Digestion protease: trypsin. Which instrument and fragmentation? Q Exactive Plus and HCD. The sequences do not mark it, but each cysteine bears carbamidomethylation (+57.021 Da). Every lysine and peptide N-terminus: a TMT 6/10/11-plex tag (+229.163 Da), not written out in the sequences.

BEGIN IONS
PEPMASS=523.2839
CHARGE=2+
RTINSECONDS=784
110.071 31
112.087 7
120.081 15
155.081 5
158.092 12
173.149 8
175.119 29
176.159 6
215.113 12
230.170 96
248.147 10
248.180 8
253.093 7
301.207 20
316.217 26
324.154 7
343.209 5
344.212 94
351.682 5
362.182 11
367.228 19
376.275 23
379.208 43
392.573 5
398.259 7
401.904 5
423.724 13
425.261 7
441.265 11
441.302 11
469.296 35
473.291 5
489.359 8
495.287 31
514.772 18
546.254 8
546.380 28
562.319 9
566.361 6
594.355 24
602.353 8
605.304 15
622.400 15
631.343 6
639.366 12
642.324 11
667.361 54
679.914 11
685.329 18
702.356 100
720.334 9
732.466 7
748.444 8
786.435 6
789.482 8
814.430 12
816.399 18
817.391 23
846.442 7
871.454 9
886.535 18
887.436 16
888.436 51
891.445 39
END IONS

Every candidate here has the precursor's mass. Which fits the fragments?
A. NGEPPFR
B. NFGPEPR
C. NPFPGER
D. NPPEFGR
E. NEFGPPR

It is D, NPPEFGR. Series b and y, matched ions: 5 for A, 5 for B, 7 for C, 10 for D and 5 for E.

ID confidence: secure, 98%
Fragment ions:
112.087,R-NH3 immonium
120.081,F immonium
158.092,y1-NH3+
175.119,y1+
215.113,y2-NH3+
230.170,whole tag
316.217,a1+
324.154,internal PPE
344.212,b1+
351.682,y6++
362.182,y3-NH3+
379.208,y3+
441.265,b2+
514.772,p-NH3++
605.304,y5+
639.366,a4+
667.361,b4+
685.329,y6-NH3+
702.356,y6+
786.435,a5+
814.430,b5+
871.454,b6+
Likely also present: HQVHDKPGWGLK, charge 4, m/z 523.06; its peaks: y1+ 376.275, y2+ 489.359, b2+ 495.287, y3+ 546.380, b3+ 594.355, y5+ 789.482, b5+ 846.442, y6+ 886.535